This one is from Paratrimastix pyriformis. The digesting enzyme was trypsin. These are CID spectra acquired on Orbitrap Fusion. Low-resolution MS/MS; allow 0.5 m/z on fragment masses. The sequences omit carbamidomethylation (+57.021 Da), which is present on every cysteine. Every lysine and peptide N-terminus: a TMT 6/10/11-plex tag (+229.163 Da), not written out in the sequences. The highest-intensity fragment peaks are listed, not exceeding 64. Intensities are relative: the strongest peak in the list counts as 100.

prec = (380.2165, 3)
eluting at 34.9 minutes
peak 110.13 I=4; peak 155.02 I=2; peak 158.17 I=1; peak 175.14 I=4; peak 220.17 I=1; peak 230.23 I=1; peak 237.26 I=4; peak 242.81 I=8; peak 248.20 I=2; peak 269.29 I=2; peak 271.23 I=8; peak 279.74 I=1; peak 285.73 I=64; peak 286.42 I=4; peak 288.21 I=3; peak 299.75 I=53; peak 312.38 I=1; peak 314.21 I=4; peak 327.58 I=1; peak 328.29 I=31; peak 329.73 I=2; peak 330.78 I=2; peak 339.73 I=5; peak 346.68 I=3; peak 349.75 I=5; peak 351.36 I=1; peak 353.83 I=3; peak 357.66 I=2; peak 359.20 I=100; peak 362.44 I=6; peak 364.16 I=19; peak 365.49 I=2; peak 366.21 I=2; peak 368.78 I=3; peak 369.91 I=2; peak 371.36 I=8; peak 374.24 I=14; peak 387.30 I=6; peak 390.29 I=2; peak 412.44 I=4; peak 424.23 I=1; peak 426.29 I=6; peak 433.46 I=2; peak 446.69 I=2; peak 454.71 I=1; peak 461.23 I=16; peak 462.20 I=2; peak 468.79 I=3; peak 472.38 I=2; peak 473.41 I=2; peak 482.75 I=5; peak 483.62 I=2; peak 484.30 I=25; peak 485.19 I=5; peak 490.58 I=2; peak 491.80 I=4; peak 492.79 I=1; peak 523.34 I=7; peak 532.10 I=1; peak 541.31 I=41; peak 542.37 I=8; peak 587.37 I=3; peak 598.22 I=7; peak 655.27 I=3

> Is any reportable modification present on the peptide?
No modifications to list.

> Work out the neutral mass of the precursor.
By the relation M = (m/z − 1.00728) × 3, M is 1137.628 Da.

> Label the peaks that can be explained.
m/z 175.14: y1 +R
m/z 288.21: y2 +I
m/z 387.30: y3 +V
m/z 484.30: y4 +P
m/z 242.81: y4++
m/z 541.31: y5 +G
m/z 339.73: y6++ +H
m/z 390.29: b1 +C
m/z 461.23: b2 +A
m/z 598.22: b3 +H
m/z 299.75: b3++
m/z 655.27: b4 +G
m/z 328.29: b4++
m/z 426.29: b6++ +PV
m/z 482.75: b7++ +I
m/z 374.24: prec-H2O+++
m/z 110.13: Imm-H
m/z 462.20: b2 isotope
m/z 485.19: y4 isotope
m/z 542.37: y5 isotope

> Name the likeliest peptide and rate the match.
#1 CAHGPVIR (near certain)

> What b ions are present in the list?
b1, b2, b3, b4, b6 and b7.